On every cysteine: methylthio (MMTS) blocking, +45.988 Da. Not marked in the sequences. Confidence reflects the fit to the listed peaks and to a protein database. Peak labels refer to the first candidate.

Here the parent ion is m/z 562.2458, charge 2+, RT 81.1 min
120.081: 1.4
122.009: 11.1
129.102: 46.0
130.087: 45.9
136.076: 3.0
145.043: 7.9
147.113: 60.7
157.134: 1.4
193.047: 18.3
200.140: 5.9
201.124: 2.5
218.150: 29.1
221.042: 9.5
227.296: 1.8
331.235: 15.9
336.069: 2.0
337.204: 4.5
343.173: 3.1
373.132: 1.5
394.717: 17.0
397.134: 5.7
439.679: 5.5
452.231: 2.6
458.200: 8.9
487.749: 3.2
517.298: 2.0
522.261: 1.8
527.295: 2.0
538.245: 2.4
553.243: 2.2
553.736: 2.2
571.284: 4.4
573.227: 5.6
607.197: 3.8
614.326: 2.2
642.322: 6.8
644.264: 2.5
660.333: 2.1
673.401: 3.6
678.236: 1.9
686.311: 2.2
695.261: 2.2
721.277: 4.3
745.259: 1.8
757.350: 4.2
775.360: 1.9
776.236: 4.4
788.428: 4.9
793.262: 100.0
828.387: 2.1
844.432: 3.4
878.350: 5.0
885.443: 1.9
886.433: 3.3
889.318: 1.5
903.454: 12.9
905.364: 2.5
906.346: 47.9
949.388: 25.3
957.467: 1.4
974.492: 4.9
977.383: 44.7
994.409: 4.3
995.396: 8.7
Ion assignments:
y1: 147.113
y2: 218.150
y3: 331.235
y5: 517.298
y6: 673.401
y6++: 337.204
y7: 788.428
y7++: 394.717
y8: 903.454
y8++: 452.231
y9: 974.492
y9++: 487.749
b2: 221.042
b3: 336.069
b5: 607.197
b6: 678.236
b7: 793.262
b7++: 397.134
b8: 906.346
b9: 977.383
y1-H2O: 129.102
y1-NH3: 130.087
y2-H2O: 200.140
y2-NH3: 201.124
y8-H2O: 885.443
y8-NH3: 886.433
y9-NH3: 957.467
b7-NH3: 776.236
b8-NH3: 889.318
a1: 122.009
a2: 193.047
a8: 878.350
a9: 949.388
precursor-H2O++: 553.243
precursor-NH3++: 553.736
internal-DRA: 343.173
internal-ADDR: 458.200
Candidate sequences:
  CADDRADLAK (prob. 0.99)
Mods: only the fixed ones
Chemical formula: C43H74N14O17S2
Monoisotopic mass: 1122.4798 Da
Error: -2.4 ppm
Intensity explained: 86%
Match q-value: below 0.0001
Measured neutral mass: 1122.477 Da
Residues whose order the peaks leave open: none

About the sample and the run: The sample originates from Arabidopsis thaliana. Recorded for this sample: strain: Col-0; material: seedlings, 7-day-old; extract: streptavidin pull-down of biotinylated proteins, on-bead trypsin digest. Peptides were generated by digestion with trypsin. Instrument and fragmentation method: Orbitrap Exploris 480, HCD.